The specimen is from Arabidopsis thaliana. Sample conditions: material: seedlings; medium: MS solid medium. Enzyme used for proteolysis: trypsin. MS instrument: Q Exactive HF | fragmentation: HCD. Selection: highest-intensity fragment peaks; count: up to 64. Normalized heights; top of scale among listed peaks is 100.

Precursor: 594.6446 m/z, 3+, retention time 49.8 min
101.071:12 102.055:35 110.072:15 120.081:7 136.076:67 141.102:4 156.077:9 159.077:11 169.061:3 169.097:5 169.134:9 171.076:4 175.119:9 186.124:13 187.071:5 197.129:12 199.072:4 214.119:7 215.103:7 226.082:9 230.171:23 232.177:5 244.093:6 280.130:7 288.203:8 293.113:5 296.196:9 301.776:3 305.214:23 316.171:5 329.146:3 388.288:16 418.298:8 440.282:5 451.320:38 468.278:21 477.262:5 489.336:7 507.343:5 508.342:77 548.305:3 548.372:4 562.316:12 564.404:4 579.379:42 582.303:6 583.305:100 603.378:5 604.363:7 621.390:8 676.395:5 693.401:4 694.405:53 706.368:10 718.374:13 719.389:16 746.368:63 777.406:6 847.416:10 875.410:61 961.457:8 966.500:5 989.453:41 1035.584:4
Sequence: (tmtpro)-YDYENVDAGK(tmtpro) 0.99
Chemical formula: C67[13C]14H122N14[15N]4O26
Error: -0.5 ppm
Cleavages seen: 9 of 9
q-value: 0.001
Precursor neutral mass: 1780.912 Da
Peak annotations:
101.071 12 ?
102.055 35 imm E
110.072 15 ?
120.081 7 ?
136.076 67 imm Y
141.102 4 ?
156.077 9 ?
159.077 11 DA-CO internal
169.061 3 ?
169.097 5 ?
169.134 9 ?
171.076 4 ?
175.119 9 ?
186.124 13 NV-CO internal
187.071 5 DA internal
197.129 12 ?
199.072 4 ?
214.119 7 NV internal
215.103 7 VD internal
226.082 9 EN-H2O internal
230.171 23 ?
232.177 5 ?
244.093 6 EN internal
280.130 7 ?
288.203 8 ?
293.113 5 YE internal
296.196 9 ?
301.776 3 ?
305.214 23 intact tag
316.171 5 ?
329.146 3 NVD internal
388.288 16 ?
418.298 8 ?
440.282 5 a1
451.320 38 y1
468.278 21 b1
477.262 5 ?
489.336 7 ?
507.343 5 ?
508.342 77 y2
548.305 3 ?
548.372 4 ?
562.316 12 ?
564.404 4 ?
579.379 42 y3
582.303 6 ?
583.305 100 b2
603.378 5 ?
604.363 7 ?
621.390 8 ?
676.395 5 y4-H2O
693.401 4 ?
694.405 53 y4
706.368 10 ?
718.374 13 a3
719.389 16 ?
746.368 63 b3
777.406 6 ?
847.416 10 a4
875.410 61 b4
961.457 8 a5
966.500 5 ?
989.453 41 b5
1035.584 4 ?